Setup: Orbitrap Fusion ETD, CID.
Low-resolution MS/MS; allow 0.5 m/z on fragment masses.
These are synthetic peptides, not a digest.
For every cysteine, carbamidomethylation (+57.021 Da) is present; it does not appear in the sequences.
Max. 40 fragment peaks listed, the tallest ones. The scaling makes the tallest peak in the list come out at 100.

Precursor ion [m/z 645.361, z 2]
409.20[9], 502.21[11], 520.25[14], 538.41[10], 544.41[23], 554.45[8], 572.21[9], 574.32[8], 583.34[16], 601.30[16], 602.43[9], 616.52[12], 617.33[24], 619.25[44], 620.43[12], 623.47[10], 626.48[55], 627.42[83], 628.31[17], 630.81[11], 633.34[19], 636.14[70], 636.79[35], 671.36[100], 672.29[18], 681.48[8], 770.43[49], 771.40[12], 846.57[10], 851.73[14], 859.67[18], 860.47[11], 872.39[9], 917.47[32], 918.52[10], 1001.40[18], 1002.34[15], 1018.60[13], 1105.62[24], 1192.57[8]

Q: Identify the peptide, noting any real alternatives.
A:
  PSSTFVPNILSK	99%

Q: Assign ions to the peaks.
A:
| m/z | ion |
|---|---|
| 574.32 | y5 |
| 671.36 | y6 |
| 770.43 | y7 |
| 917.47 | y8 |
| 1018.60 | y9 |
| 1105.62 | y10 |
| 1192.57 | y11 |
| 520.25 | b5 |
| 619.25 | b6 |
| 502.21 | b5-H2O |
| 601.30 | b6-H2O |
| 636.14 | prec-H2O++ |
| 620.43 | b6 isotope |
| 672.29 | y6 isotope |
| 771.40 | y7 isotope |
| 918.52 | y8 isotope |